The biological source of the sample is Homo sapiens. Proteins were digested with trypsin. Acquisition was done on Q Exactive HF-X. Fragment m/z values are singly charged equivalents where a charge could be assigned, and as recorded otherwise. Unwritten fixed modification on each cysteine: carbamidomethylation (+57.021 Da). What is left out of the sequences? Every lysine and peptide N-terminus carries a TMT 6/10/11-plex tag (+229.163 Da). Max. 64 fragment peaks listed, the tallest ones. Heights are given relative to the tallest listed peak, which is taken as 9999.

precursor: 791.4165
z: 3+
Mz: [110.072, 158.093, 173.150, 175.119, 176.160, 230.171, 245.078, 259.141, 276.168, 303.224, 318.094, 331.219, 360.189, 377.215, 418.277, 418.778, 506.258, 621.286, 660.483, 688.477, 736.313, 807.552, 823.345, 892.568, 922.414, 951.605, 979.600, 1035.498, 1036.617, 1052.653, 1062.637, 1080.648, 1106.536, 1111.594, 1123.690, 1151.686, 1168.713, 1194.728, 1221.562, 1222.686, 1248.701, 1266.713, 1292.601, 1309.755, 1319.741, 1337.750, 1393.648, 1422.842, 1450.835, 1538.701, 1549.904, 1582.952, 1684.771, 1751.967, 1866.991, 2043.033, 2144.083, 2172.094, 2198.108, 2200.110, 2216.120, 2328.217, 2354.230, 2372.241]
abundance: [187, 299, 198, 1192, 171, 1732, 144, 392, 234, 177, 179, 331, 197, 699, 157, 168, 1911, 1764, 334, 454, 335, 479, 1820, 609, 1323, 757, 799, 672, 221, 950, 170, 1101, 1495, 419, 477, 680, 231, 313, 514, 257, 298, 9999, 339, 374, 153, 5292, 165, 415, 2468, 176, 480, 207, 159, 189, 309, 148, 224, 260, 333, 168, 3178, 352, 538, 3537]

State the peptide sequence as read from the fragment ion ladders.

Precursor m/z 791.4165, charge 3+, neutral mass 2371.228 Da.

y ladder, starting at 19.018 for water plus a proton, read from the C-terminus:
y1 175.119: +156.101 = R
y2 276.168: +101.049 = T
y3 377.215: +101.047 = T
y4 506.258: +129.043 = E
y5 621.286: +115.028 = D
y6 736.313: +115.027 = D
y7 823.345: +87.032 = S
y8 922.414: +99.069 = V
y9 1035.498: +113.084 = L/I
y10 1106.536: +71.038 = A
y11 1221.562: +115.026 = D
y12 1292.601: +71.039 = A
y13 1393.648: +101.047 = T
y? 1684.771: +291.123 = a gap (could be Q + Y, in either order)
The gap from the last y ion to the whole peptide (MH+) is 687.46, which corresponds to a gap (could be K(+229.16) + T, after taking off the terminal +229.16, in either order)

The b ions, taken from the N-terminus, build up from a proton (1.007):
b1 331.219: +330.212 = T with the terminal +229.16
b2 688.477: +357.258 = K(+229.16)
b4 892.568: +204.091 = a gap (could be F + G, in either order)
b5 979.600: +87.032 = S
b6 1080.648: +101.048 = T
b7 1151.686: +71.038 = A
b8 1266.713: +115.027 = D
b9 1337.750: +71.037 = A
b10 1450.835: +113.085 = L/I
b11 1549.904: +99.069 = V
b13 1751.967: +202.063 = a gap (could be A + M, or D + S, in either order)
b14 1866.991: +115.024 = D

Result: TK[204.091 Da]STADALVSDDETTR, incomplete where a mass is shown. I and L are not distinguished.

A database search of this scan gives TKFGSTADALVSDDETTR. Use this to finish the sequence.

Gap 204.091 -> FG (204.090)
Calculated mass 2371.227 Da; observed 2371.228 Da.

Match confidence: firm
Peak assignments: y1-NH3 at 158.093; y1 at 175.119; intact tag at 230.171; int. DE at 245.078; y2-NH3 at 259.141; y2 at 276.168; a1 at 303.224; int. SDD at 318.094; b1 at 331.219; y3-NH3 at 360.189; y3 at 377.215; b3++ at 418.277; b3++ M+1 at 418.778; y4 at 506.258; y5 at 621.286; a2 at 660.483; b2 at 688.477; y6 at 736.313; a3 at 807.552; y7 at 823.345; b4 at 892.568; y8 at 922.414; a5 at 951.605; b5 at 979.600; y9 at 1035.498; a6 at 1052.653; b6-H2O at 1062.637; b6 at 1080.648; y10 at 1106.536; a7 at 1123.690; b7 at 1151.686; y11 at 1221.562; b8-H2O at 1248.701; b8 at 1266.713; y12 at 1292.601; a9 at 1309.755; b9-H2O at 1319.741; b9 at 1337.750; y13 at 1393.648; a10 at 1422.842; b10 at 1450.835; b11 at 1549.904; y16 at 1684.771; b13 at 1751.967; b14 at 1866.991; p at 2372.241